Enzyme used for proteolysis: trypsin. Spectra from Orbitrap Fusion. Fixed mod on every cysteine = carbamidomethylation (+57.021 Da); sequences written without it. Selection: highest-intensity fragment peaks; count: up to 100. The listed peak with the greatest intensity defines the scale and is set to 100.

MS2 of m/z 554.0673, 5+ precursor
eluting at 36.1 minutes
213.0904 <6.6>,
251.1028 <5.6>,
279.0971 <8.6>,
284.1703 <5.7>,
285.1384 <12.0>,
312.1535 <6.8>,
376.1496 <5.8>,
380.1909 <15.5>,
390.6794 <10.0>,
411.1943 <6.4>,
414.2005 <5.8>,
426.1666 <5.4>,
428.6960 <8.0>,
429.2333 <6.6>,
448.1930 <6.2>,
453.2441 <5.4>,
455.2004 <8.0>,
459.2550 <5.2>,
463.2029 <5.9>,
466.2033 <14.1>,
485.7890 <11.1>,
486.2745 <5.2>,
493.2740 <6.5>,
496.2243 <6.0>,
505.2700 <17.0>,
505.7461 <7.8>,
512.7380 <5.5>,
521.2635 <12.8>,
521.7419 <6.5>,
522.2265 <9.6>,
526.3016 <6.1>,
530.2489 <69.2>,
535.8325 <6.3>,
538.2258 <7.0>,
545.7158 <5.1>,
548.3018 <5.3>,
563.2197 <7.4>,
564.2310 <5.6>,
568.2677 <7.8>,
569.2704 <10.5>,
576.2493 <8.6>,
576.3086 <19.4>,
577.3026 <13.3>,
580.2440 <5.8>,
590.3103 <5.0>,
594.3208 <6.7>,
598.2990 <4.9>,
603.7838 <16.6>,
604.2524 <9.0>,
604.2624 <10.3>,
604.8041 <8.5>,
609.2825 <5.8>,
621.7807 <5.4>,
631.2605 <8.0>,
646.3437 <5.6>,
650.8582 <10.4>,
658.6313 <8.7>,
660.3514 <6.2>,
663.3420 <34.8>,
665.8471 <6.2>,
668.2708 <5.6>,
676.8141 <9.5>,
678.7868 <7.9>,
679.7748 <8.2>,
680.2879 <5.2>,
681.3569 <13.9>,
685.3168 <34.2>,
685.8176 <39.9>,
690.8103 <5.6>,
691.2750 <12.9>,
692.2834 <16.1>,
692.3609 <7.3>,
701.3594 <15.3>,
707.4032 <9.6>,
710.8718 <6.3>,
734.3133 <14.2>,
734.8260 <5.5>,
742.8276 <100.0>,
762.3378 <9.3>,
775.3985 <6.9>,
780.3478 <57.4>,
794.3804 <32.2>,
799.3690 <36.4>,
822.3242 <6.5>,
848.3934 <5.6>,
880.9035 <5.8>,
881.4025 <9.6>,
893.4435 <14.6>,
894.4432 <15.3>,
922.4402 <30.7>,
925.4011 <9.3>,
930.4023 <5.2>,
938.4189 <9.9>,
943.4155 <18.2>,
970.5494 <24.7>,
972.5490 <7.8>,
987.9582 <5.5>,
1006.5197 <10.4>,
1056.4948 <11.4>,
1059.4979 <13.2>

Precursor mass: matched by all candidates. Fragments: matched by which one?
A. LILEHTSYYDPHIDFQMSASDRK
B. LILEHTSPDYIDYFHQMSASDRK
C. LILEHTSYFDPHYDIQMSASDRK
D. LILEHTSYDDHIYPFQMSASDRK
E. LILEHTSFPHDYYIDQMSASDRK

B, i.e. LILEHTSPDYIDYFHQMSASDRK. Ion types: b and y; matched: 6 for A, 15 for B, 6 for C, 6 for D and 7 for E.

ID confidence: very high
Fragment matches: y4 at 505.2700; y5 at 576.3086; y6 at 663.3420; y7 at 794.3804; y8 at 922.4402; y9 at 1059.4979; y9²⁺ at 530.2489; y10²⁺ at 603.7838; y11²⁺ at 685.3168; y12²⁺ at 742.8276; y13²⁺ at 799.3690; y14²⁺ at 880.9035; y15²⁺ at 938.4189; b6 at 707.4032; b9 at 1006.5197; y9-NH3²⁺ at 521.7419; y11-NH3²⁺ at 676.8141; y12-NH3²⁺ at 734.3133; internal-PDY at 376.1496; internal-LEH at 380.1909; internal-DYF at 426.1666; internal-YFH at 448.1930; internal-ILEH at 493.2740; internal-DYFH at 563.2197; internal-PDYID at 604.2624; y11²⁺+i at 685.8176; y14²⁺+i at 881.4025